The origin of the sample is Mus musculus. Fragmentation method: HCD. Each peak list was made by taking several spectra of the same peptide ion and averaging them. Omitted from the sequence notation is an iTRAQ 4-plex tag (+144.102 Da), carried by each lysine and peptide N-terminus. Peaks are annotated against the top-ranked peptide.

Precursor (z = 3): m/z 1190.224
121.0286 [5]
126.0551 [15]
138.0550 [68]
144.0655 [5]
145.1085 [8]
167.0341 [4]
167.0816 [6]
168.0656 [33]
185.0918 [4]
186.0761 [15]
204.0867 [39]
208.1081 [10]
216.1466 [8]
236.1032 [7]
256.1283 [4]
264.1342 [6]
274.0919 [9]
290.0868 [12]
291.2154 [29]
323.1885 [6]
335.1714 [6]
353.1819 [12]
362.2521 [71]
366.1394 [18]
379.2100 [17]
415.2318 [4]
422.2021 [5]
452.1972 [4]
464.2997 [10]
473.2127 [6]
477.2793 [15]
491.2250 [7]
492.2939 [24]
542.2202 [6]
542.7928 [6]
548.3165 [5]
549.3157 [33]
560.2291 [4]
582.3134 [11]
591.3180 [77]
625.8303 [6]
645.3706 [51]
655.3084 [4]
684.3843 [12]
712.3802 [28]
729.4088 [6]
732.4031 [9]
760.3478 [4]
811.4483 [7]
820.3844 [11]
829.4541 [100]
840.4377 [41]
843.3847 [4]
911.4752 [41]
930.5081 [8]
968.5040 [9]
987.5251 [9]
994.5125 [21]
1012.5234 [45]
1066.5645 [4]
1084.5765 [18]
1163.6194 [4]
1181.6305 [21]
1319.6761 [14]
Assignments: y1 (291.2154), y2 (362.2521), y3 (477.2793), y4 (548.3165), y5 (645.3706), y5(2+) (323.1885), y6 (732.4031), y7 (829.4541), y7(2+) (415.2318), y8 (930.5081), y9 (987.5251), y10 (1084.5765), y10(2+) (542.7928), y11 (1181.6305), y11(2+) (591.3180), b1 (216.1466), b2 (379.2100), b3 (492.2939), b4 (549.3157), b5 (712.3802), b6 (840.4377), b7 (911.4752), b8 (1012.5234), y7-18 (811.4483), y10-18 (1066.5645), y11-18 (1163.6194), y11-18(2+) (582.3134), y12-98(2+) (625.8303), b8-18 (994.5125), a3 (464.2997), a5 (684.3843), PS-18 internal (167.0816), PS internal (185.0918), PGT internal (256.1283), PPGT internal (353.1819), tag ion (145.1085)
Likeliest peptide: AYLGYQATPSGSSGSLSTSSSSS[Phospho]PPGTPSPADAK
Match probability: 0.30
Alternative assignments: AYLGYQATPS[Phospho]GSSGSLSTSSSSSPPGTPSPADAK, 0.10; AYLGYQATPSGS[Phospho]SGSLSTSSSSSPPGTPSPADAK, 0.10; AYLGYQATPSGSS[Phospho]GSLSTSSSSSPPGTPSPADAK, 0.10
The peaks do not settle the modification site.